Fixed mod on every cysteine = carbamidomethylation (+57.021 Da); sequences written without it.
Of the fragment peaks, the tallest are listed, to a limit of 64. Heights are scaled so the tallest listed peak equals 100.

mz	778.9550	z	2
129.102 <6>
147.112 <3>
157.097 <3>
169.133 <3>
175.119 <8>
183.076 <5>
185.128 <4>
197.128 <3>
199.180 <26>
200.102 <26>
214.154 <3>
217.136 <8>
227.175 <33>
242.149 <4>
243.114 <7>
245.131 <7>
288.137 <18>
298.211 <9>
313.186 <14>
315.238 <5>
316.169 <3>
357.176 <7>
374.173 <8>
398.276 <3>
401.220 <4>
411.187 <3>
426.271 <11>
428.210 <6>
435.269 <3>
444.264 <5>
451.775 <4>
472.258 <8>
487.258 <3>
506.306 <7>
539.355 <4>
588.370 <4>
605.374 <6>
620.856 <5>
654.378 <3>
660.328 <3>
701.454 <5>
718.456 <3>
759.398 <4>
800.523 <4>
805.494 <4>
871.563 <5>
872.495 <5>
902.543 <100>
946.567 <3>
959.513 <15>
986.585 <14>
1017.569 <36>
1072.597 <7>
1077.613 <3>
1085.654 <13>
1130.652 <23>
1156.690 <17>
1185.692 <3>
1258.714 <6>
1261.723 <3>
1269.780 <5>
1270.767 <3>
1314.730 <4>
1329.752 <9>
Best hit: LLAQLDPSLVAFLR via the M+1 peak
Confidence: highly likely
Modified residues: none
From protein: RNA polymerase II-associated protein 1 (RPAP1, Q9BWH6)
Residues: 250-263
Observed mass: 1555.895 Da (M+1 peak)
Stretches of unproven order: F12-L13
Fragment ions:
  175.119 y1
  435.269 y3
  506.306 y4
  605.374 y5
  718.456 y6
  805.494 y7
  902.543 y8
  451.775 y8(2+)
  1017.569 y9
  1130.652 y10
  1258.714 y11
  1329.752 y12
  227.175 b2
  298.211 b3
  426.271 b4
  539.355 b5
  654.378 b6
  620.856 y11-18(2+)
  199.180 a2
  398.276 a4
  185.128 LA internal
  200.102 AQ internal
  214.154 QL-28 internal
  242.149 QL internal
  313.186 LAQ internal
  357.176 QLD internal
  428.210 AQLD internal

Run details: The biological material was derived from Homo sapiens. Enzyme used for proteolysis: trypsin. The technique used to fragment the peptides was HCD.